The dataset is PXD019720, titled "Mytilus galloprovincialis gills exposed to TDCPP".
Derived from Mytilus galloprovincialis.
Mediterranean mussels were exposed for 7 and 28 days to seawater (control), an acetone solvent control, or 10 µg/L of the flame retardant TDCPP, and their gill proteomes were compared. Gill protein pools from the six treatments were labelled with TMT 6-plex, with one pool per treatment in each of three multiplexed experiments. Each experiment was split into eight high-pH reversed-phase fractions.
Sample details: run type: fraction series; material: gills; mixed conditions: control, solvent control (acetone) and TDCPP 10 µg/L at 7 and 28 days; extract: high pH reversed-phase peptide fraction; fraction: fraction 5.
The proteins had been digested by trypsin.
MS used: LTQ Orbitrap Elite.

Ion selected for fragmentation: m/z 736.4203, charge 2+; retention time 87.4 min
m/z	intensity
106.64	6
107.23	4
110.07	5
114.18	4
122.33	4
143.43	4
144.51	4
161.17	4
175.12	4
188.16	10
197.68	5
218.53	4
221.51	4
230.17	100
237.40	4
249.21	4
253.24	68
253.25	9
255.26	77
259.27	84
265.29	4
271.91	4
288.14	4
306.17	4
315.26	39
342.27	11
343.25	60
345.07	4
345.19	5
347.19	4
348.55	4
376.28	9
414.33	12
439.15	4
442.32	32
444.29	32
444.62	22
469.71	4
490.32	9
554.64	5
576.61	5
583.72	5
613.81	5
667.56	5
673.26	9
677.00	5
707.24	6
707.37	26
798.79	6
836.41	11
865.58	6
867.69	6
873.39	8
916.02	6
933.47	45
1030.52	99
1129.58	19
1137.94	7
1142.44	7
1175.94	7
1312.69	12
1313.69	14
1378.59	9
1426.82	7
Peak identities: 230.17 [whole tag] | 315.26 [a1+] | 343.25 [b1+] | 376.28 [y1+] | 414.33 [a2+] | 442.32 [b2+] | 490.32 [y2+] | 707.37 [y4+] | 836.41 [y5+] | 933.47 [y6+] | 1030.52 [y7+] | 1129.58 [y8+]
Leading candidate: (+229.16)-IVPPEGC(+57.02)NK(+229.16)
Conf.: 0.99
Mods: a TMT 6/10/11-plex tag on the N-terminus, carbamidomethylation on C7 and a TMT 6/10/11-plex tag on K9; Molecular formula: C59[13C]8H112N14[15N]2O18S; Monoisotopic mass: 1470.8270 Da; Mass error: -0.7 ppm; Bonds covered: 7 of 8; Source protein: Methenyltetrahydrofolate synthase domain-containing protein (MGAL_10B085656, A0A8B6HRA5); Residues: 108-116; Organism: Mytilus galloprovincialis